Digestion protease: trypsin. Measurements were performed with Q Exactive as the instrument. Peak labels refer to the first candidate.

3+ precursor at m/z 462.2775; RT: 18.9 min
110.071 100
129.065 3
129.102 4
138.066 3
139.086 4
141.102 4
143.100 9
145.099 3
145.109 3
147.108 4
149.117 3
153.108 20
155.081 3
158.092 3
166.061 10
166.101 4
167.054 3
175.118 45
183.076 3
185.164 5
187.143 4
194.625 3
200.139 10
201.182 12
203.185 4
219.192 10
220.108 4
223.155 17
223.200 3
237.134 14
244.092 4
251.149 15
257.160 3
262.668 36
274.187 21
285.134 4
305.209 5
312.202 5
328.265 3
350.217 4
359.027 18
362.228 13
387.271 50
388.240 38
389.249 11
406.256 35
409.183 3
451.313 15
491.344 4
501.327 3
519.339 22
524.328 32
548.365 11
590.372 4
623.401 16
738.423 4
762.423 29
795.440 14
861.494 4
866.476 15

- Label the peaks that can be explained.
  175.118 y1, 274.187 y2, 387.271 y3, 524.328 y4, 262.668 y4^2, 623.401 y5, 312.202 y5^2, 738.423 y6, 795.440 y7, 866.476 y8, 406.256 b1, 519.339 b2, 590.372 b3, 762.423 b5, 861.494 b6, 158.092 y1-NH3, 257.160 y2-NH3, 501.327 b2-H2O, 491.344 a2, 129.065 internal AG, 223.155 internal HI-CO, 237.134 internal VH, 244.092 internal AGD, 251.149 internal HI, 350.217 internal VHI, 409.183 internal GDVH, 110.071 immonium H, 305.209 whole tag

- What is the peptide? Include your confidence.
  [+304.2054]-TLAGDVHIVR
Certainty: 99%